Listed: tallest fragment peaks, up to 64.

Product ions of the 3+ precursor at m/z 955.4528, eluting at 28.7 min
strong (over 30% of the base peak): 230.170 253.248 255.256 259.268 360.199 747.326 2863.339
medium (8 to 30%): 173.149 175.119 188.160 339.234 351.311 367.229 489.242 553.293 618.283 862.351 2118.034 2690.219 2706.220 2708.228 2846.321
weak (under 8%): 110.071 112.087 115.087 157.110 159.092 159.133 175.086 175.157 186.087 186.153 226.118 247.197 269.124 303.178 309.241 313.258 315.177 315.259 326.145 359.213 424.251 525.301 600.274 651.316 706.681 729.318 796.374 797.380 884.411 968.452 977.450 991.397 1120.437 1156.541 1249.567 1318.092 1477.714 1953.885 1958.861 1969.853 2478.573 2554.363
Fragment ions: tag ion 230.170 | y3 360.199 | y6 747.326 | y1 175.119 | b18 2690.219 | b3 553.293 | y4 489.242 | b1 367.229 | y5 618.283 | b13 2118.034 | a1 339.234 | y7 862.351 | y16++ 1156.541 | y14 1953.885 | a3 525.301 | y18++ 1249.567 | y8 991.397 | Imm-H 110.071 | Imm-R-NH3 112.087 | b2 424.251 | y14++ 977.450 | y6-H2O 729.318 | Imm-W 159.092 | y9 1120.437 | y1-H2O 157.110 | y2 303.178 | y5-H2O 600.274
Possible peptides:
1. [+229.1629]-HGEW[+15.9949]RPSYEK[+229.1629]EEDEEEGQR - more likely than not

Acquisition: The sample was taken from Lathyrus oleraceus subsp. oleraceus. Protein isolate from pea seeds, TMT labelling, fractionation into 8 fractions per plex, LC-MS/MS on Q Exactive. Sample conditions: material: seed protein isolate. Digestion protease: trypsin. The mass spectrometer used for acquisition was Q Exactive.